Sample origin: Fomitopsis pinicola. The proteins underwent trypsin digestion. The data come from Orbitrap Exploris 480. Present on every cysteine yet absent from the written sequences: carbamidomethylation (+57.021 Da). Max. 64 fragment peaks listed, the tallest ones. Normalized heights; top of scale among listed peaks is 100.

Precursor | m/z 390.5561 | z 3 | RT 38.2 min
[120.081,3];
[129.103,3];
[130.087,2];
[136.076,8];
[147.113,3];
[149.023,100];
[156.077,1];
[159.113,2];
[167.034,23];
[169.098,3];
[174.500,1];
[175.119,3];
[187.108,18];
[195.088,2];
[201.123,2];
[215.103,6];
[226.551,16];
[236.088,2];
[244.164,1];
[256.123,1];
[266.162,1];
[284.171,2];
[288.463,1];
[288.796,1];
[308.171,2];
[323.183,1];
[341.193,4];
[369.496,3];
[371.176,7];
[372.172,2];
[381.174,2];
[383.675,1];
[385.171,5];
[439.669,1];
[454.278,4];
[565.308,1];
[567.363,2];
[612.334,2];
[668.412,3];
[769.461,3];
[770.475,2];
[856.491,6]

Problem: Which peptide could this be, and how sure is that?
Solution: VDVSTTILGHK, almost certain, 99%

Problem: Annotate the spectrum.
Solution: 187.11 a2, 856.49 y8, 215.10 b2, 454.28 y4, 341.19 y3, 668.41 y6, 129.10 y1-H2O, 147.11 y1, 769.46 y7, 308.17 int LGH, 284.17 y2, 130.09 y1-NH3, 567.36 y5, 266.16 y2-H2O, 323.18 y3-H2O

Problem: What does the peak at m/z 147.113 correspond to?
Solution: You are looking at y1 at m/z 147.113, which corresponds to the last residue (K), charge 1+.

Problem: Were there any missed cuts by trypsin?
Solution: No, none.

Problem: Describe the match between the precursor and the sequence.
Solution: The calculated m/z is 390.5557, so the error is +1.1 ppm.

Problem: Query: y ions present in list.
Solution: y1, y2, y3, y4, y5, y6, y7 and y8.